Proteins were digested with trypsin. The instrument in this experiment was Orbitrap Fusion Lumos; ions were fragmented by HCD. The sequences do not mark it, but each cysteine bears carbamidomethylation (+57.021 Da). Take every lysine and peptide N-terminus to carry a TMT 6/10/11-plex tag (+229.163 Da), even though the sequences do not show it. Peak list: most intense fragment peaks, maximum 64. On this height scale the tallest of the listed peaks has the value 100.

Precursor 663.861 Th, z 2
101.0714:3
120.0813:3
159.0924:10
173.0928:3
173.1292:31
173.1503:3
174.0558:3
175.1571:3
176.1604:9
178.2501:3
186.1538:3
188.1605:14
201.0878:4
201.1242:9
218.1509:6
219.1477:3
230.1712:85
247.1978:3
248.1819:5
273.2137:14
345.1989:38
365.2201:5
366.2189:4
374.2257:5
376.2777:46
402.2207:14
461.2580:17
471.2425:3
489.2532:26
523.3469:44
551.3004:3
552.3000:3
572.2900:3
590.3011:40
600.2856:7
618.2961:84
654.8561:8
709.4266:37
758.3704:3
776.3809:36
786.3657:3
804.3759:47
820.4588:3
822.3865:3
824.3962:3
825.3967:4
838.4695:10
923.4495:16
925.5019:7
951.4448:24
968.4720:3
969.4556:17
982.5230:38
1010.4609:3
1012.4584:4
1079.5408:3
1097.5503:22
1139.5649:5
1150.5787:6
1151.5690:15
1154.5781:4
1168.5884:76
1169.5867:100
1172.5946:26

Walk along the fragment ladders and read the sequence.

Charge 2+ and m/z 663.861 put the neutral mass of the precursor at 1325.707 Da.

We read the y series from the C-terminus, starting from water plus a proton (19.018):
y1 376.2777: +357.2599 = K(+229.16)
y2 523.3469: +147.0692 = F
y3 709.4266: +186.0797 = W
y4 838.4695: +129.0429 = E
y5 925.5019: +87.0324 = S
y6 982.5230: +57.0211 = G
What is left from the last y ion to MH+: 344.19 = D with the terminal +229.16

Take a proton (1.007) as the start and read the b series from the N-terminus:
b1 345.1989: +344.1916 = D with the terminal +229.16
b2 402.2207: +57.0218 = G
b3 489.2532: +87.0325 = S
b4 618.2961: +129.0429 = E
b5 804.3759: +186.0798 = W
b6 951.4448: +147.0689 = F
Going from the last b ion to the whole peptide (MH+ minus water): 357.26 = K(+229.16)

The match is DGSEWFK (calculated mass 1325.702 Da).

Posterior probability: 99%
What each peak is: immonium F 120.0813, immonium W 159.0924, tag ion 230.1712, b1 345.1989, a2 374.2257, y1 376.2777, b2 402.2207, a3 461.2580, b3-H2O 471.2425, b3 489.2532, y2 523.3469, a4 590.3011, b4-H2O 600.2856, b4 618.2961, precursor-H2O 2+ 654.8561, y3 709.4266, a5 776.3809, b5-H2O 786.3657, b5 804.3759, y4-H2O 820.4588, y4 838.4695, a6 923.4495, y5 925.5019, b6 951.4448, y6 982.5230